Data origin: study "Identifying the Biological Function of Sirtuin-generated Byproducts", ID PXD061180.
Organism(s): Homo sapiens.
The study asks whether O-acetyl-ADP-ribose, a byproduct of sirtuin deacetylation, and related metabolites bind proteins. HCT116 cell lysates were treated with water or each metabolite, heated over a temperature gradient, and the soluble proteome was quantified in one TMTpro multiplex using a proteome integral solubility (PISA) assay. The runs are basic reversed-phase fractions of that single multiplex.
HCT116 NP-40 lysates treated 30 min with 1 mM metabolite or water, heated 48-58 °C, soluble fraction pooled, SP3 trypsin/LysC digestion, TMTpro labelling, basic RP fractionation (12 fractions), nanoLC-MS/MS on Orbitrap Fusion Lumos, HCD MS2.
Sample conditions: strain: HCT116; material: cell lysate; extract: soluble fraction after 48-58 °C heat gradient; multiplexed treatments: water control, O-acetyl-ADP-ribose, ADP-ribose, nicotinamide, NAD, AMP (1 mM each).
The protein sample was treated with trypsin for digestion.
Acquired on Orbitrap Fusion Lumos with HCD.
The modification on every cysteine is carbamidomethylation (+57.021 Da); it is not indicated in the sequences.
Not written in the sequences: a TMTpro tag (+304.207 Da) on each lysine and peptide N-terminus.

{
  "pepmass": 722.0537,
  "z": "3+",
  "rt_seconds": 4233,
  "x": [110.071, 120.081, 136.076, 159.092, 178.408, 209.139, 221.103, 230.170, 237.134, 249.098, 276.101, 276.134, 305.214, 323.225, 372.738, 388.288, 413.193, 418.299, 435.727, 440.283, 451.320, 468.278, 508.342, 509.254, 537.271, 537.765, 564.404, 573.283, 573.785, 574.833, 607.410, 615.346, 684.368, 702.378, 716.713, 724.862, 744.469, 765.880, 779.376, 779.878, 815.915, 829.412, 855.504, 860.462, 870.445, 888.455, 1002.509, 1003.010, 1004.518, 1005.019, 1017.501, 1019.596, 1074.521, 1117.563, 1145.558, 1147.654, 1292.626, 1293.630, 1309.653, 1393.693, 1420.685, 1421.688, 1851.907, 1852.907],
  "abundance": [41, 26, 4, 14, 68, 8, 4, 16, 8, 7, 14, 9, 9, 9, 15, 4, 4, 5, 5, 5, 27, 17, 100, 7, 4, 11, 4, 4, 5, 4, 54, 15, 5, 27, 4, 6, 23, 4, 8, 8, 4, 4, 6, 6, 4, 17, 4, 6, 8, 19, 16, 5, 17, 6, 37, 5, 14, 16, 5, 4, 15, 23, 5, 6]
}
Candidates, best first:
1. YFSWEGAFQHVGK - 0.99
Modifications: only the fixed ones | Precursor mass error: -0.3 ppm | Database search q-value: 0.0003 | From protein: Elongation factor 1-gamma (EEF1G, P26641) | Taxon: Homo sapiens | Measured neutral mass: 2163.139 Da
Fragment ions: 110.07 [immonium H], 120.08 [immonium F], 136.08 [immonium Y], 159.09 [immonium W], 209.14 [internal-HV-CO], 237.13 [internal-HV], 276.13 [internal-FQ], 305.21 [intact tag], 372.74 [y4++], 413.19 [internal-FQH], 440.28 [a1], 451.32 [y1], 468.28 [b1], 508.34 [y2], 607.41 [y3], 615.35 [b2], 684.37 [b3-H2O], 702.38 [b3], 744.47 [y4], 779.38 [b10++], 779.88 [b10++ isotope], 855.50 [y5-NH3], 860.46 [a4], 870.45 [b4-H2O], 888.46 [b4], 1017.50 [b5], 1019.60 [y6], 1074.52 [b6], 1117.56 [a7], 1145.56 [b7], 1147.65 [y8], 1292.63 [b8], 1293.63 [b8 isotope], 1420.69 [b9], 1421.69 [b9 isotope]